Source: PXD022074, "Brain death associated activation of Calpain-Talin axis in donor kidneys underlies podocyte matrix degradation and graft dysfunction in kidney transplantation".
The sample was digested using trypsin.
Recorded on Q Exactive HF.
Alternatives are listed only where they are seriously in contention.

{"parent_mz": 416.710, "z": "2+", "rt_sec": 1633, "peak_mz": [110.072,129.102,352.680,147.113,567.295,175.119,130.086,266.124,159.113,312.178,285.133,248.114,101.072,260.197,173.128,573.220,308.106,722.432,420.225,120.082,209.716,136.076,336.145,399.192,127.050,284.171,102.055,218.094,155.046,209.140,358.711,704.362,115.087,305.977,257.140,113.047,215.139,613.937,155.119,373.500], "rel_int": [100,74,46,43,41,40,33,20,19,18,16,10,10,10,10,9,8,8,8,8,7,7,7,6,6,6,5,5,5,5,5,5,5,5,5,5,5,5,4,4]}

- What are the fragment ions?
  147.113 is y1+ +K; 260.197 is y2+ +L; 420.225 is y3+ +C[Carbamidomethyl]; 567.295 is y4+ +F; 352.680 is y5++ +H; 266.124 is b3+ +GAH; 573.220 is b5+ +FC[Carbamidomethyl]; 129.102 is y1-H2O+; 130.086 is y1-NH3+; 248.114 is b3-H2O+; 101.072 is a2+; 257.140 is internal-HF-CO; 285.133 is internal-HF; 308.106 is internal-FC[Carbamidomethyl]; 110.072 is imm(H); 120.082 is imm(F)

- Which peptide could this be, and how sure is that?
  GAHFC[Carbamidomethyl]LK (very strong)

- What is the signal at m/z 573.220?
  The peak at m/z 573.220 comes from b5+, that is, the first 5 residues (GAHFC), charge 1+.

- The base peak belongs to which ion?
  m/z 110.072 is imm(H): the immonium ion of histidine.